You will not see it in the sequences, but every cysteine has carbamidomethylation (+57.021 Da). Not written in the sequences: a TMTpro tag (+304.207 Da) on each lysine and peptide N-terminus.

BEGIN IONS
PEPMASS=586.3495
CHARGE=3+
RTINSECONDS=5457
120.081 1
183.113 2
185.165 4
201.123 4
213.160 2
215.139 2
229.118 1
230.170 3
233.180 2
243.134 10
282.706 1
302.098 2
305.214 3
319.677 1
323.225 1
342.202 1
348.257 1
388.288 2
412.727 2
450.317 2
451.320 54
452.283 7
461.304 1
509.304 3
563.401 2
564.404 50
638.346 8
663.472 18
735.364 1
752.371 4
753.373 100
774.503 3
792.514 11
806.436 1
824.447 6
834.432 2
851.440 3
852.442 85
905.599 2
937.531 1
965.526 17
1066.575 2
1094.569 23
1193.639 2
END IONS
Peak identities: 451.320 (y_1+ +K) | 564.404 (y_2+ +I) | 282.706 (y_2++) | 663.472 (y_3+ +V) | 792.514 (y_4+ +E) | 905.599 (y_5+ +L) | 452.283 (b_1+ +F) | 509.304 (b_2+ +G) | 638.346 (b_3+ +E) | 753.373 (b_4+ +D) | 852.442 (b_5+ +V) | 965.526 (b_6+ +L) | 1094.569 (b_7+ +E) | 1193.639 (b_8+ +V) | 774.503 (y_4-H2O+) | 735.364 (b_4-H2O+) | 834.432 (b_5-H2O+) | 824.447 (a_5+) | 937.531 (a_6+) | 1066.575 (a_7+) | 185.165 (int VL-CO) | 201.123 (int EV-CO) | 213.160 (int VL) | 215.139 (int LE-CO) | 229.118 (int EV) | 243.134 (int LE) | 302.098 (int GED) | 342.202 (int VLE) | 120.081 (immonium F) | 305.214 (intact tag)
What it could be:
- FGEDVLEVIK - confident, 99%
PTMs: only the fixed ones
Formula: C69[13C]14H135N13[15N]4O23
Mass error: -0.1 ppm
Bonds covered: 9 of 9
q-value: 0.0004
Protein: Dedicator of cytokinesis 7 (Dock7, A0A8I6ACL2)
Taxon: Rattus norvegicus
Measured neutral mass: 1756.027 Da
Order not fixed by the main ion series: none

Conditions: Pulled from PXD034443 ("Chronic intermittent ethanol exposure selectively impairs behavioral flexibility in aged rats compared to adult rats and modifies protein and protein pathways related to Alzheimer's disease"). The analysed material came from Rattus norvegicus. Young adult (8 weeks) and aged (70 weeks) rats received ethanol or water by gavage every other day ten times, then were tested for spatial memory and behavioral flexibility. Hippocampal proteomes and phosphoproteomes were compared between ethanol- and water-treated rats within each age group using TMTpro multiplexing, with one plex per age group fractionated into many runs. Recorded for this sample: material: hippocampus; time: aged (70 weeks old at start); tmt mix: ethanol gavage and water gavage rats; fraction: 2. The enzyme used for digestion was trypsin. Measurements were performed with Q Exactive HF as the instrument.